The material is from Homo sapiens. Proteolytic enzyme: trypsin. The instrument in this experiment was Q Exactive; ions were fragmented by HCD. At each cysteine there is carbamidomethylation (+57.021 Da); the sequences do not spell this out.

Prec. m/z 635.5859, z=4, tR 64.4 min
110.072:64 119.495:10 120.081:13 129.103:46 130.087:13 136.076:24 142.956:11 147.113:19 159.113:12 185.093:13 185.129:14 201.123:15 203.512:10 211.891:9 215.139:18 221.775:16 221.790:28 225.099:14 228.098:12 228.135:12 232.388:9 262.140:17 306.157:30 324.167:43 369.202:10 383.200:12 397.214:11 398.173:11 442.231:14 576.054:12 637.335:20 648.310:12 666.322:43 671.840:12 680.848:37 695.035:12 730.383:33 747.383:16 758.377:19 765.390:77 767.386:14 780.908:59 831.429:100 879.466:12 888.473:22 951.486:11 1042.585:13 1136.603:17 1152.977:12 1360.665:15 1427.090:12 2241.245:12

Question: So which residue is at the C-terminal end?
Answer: It is lysine (K).

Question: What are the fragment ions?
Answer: 110.072 (imm. H) | 129.103 (y1-H2O) | 130.087 (y1-NH3) | 136.076 (imm. Y) | 147.113 (y1) | 159.113 (a2) | 185.093 (internal PS) | 201.123 (internal TV) | 215.139 (internal IT) | 225.099 (internal SH) | 262.140 (y2) | 306.157 (b3-H2O) | 324.167 (b3) | 383.200 (b8 2+) | 442.231 (internal PSTGV) | 637.335 (y10 2+) | 648.310 (b7-H2O) | 666.322 (b7) | 671.840 (y11-H2O 2+) | 680.848 (y11 2+) | 730.383 (y12 2+) | 747.383 (b8-H2O) | 765.390 (b8) | 780.908 (y13 2+) | 831.429 (y14 2+) | 879.466 (y15-NH3 2+) | 1136.603 (y9)

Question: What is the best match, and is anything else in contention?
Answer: SVHPSTGVITTVSHYLDREVVDK
Estimated confidence: firm, 99%

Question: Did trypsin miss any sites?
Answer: 1, after R18.